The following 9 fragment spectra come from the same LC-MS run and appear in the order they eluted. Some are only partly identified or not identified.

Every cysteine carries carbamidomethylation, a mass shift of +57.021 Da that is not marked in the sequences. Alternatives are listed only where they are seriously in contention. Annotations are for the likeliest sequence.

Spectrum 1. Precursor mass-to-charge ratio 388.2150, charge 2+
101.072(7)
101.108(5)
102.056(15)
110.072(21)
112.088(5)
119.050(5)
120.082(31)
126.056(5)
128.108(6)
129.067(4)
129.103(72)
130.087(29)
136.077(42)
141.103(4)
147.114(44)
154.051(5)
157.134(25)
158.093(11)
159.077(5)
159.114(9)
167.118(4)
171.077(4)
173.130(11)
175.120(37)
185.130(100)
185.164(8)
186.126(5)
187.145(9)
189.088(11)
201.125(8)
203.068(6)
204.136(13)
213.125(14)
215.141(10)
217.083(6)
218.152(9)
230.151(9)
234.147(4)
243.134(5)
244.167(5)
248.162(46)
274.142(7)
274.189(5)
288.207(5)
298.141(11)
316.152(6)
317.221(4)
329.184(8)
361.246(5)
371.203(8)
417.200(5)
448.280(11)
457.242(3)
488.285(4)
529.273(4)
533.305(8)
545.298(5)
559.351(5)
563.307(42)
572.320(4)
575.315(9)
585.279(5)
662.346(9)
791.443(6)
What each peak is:
- y1, 147.11
- y2, 218.15
- y5, 575.32
- y6, 662.35
- b2, 201.13
- b3, 316.15
- y1-H2O, 129.10
- y1-NH3, 130.09
- b3-H2O, 298.14
- a2, 173.13
- imm. K, 101.11
- imm. E, 102.06
First choice: ISDELAK 0.70

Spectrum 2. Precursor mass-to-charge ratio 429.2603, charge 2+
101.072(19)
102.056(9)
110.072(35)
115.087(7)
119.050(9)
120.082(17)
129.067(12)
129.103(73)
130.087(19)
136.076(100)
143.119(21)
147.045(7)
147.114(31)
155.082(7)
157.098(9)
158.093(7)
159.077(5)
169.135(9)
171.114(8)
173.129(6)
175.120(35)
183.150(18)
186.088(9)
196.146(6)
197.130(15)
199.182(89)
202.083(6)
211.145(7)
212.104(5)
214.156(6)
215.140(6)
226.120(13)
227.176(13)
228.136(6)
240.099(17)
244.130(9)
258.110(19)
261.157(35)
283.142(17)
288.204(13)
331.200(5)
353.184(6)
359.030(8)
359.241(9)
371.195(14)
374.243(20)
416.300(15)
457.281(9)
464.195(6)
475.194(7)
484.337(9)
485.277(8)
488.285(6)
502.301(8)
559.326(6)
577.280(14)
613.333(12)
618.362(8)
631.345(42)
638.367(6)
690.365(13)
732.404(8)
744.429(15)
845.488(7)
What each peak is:
- y1, 147.11
- y2, 261.16
- y3, 374.24
- y4, 502.30
- y5, 631.35
- y6, 744.43
- b2, 227.18
- y1-H2O, 129.10
- y1-NH3, 130.09
- y2-NH3, 244.13
- y4-NH3, 485.28
- y5-H2O, 613.33
- a2, 199.18
- internal-IEQ-H2O, 353.18
- internal-IEQ, 371.20
- imm. Q, 101.07
- imm. E, 102.06
First choice: LIEQLNK 0.98

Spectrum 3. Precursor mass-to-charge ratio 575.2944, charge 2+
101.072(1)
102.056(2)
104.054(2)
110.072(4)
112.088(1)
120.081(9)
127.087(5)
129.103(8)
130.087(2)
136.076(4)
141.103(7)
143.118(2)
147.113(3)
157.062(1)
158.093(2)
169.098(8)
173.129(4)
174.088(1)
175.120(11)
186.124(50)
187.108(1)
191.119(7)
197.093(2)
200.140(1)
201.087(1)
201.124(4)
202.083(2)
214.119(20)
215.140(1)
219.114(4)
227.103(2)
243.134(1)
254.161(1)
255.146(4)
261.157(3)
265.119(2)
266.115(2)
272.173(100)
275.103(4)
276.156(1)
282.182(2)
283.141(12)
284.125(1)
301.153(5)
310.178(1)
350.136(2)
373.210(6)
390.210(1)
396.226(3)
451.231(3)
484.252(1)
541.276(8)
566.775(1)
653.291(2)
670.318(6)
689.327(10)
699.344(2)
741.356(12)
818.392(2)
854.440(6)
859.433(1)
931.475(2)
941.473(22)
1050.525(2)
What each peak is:
- y1, 147.11
- y2, 276.16
- y3, 373.21
- y7, 818.39
- y8, 931.48
- b2, 219.11
- y1-H2O, 129.10
- y1-NH3, 130.09
- a2, 191.12
- imm. Q, 101.07
- imm. E, 102.06
- imm. F, 120.08
First choice: AFLETSQPEK 0.70
Probably mixed in: EYGIPSDQSR [z=2] - y1 175.12, b3 350.14, y3 390.21, y6 689.33, y8 859.43

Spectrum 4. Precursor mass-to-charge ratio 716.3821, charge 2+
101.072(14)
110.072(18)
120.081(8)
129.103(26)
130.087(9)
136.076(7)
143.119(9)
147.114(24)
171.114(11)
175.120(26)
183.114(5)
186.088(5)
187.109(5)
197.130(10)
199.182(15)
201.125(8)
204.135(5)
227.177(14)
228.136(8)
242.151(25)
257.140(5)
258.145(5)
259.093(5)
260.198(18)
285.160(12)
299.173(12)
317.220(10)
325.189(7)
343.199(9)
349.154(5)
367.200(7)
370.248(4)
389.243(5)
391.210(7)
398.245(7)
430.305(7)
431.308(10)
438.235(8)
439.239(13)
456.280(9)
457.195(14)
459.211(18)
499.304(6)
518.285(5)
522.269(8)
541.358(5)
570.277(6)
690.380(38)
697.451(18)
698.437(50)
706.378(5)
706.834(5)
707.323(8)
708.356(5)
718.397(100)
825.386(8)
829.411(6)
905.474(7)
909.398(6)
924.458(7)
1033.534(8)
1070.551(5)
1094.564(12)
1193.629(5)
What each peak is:
- y1, 147.11
- b2, 201.13
- b4, 459.21
- y1-H2O, 129.10
- y1-NH3, 130.09
- b2-H2O, 183.11
First choice: TVEELGWDKLNK 0.40

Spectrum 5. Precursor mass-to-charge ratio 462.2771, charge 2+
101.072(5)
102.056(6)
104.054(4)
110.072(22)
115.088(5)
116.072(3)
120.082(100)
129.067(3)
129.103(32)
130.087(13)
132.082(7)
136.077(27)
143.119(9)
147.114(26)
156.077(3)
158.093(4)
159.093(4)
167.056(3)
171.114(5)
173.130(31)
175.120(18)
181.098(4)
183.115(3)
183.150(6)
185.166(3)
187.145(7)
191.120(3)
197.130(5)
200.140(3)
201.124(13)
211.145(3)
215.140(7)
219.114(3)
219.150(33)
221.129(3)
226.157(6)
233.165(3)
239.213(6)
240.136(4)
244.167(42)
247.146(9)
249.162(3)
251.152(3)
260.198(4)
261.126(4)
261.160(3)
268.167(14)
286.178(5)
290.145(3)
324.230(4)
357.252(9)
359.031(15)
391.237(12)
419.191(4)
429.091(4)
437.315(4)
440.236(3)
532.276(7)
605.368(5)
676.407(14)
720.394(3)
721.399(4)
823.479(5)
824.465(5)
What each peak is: nothing assigned
First choice: unidentified

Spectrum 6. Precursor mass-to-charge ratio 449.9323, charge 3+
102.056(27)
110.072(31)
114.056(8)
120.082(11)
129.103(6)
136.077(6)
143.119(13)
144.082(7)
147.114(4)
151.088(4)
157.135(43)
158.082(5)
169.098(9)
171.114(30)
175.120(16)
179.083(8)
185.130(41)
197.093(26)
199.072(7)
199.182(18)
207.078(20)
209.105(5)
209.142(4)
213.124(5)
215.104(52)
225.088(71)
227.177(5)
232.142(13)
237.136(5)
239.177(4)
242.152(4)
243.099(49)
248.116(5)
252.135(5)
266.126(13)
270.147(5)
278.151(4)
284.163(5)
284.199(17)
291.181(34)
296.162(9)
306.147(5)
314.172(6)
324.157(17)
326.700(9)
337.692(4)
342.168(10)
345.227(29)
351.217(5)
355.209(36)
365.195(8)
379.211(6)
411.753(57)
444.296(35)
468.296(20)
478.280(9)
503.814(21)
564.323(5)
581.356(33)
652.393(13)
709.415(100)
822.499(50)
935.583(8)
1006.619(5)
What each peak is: nothing assigned
First choice: none found

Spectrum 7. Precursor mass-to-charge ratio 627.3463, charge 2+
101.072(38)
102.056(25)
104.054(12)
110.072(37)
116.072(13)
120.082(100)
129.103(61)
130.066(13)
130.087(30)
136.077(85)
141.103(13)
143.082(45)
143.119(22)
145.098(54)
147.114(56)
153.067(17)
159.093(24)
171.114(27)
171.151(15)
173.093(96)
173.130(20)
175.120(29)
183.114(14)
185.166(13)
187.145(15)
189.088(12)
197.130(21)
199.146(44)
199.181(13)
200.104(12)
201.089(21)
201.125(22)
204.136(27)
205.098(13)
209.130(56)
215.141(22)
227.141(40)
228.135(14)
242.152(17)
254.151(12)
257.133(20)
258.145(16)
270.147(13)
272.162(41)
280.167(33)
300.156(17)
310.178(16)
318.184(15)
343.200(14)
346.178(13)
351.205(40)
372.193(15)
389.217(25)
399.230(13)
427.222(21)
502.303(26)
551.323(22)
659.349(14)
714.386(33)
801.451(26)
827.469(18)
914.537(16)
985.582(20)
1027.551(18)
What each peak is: nothing assigned
First choice: unassigned

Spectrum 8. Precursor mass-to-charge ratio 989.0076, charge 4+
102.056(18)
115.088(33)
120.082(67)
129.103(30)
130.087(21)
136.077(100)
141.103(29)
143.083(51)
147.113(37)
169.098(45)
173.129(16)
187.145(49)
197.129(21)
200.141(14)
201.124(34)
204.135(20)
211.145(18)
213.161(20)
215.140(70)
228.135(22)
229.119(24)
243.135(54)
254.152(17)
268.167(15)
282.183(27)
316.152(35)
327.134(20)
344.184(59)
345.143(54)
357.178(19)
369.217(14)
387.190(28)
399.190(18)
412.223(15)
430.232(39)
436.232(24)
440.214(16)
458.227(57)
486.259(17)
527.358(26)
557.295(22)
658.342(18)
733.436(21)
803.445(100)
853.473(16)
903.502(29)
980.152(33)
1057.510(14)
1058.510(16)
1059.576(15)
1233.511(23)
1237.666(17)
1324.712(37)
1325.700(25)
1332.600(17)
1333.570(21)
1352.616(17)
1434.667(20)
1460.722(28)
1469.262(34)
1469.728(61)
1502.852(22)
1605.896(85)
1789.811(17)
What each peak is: nothing assigned
First choice: no reliable match

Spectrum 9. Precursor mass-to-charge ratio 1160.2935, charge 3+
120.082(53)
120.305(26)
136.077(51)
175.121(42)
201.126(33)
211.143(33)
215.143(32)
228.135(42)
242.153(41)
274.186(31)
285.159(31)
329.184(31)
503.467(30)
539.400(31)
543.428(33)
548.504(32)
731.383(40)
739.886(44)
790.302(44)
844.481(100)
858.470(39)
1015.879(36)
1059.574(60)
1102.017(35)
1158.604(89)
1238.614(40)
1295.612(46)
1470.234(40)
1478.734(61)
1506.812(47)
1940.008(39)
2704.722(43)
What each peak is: nothing assigned
First choice: no confident match

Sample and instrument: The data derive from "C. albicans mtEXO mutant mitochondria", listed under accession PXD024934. Organism(s): Candida albicans. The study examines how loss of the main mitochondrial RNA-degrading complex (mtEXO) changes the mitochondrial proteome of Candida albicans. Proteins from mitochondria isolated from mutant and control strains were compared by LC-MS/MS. Sample details: material: isolated mitochondria; extract: FASP trypsin digest. Digest: trypsin. Which instrument and fragmentation? LTQ Orbitrap Elite and HCD.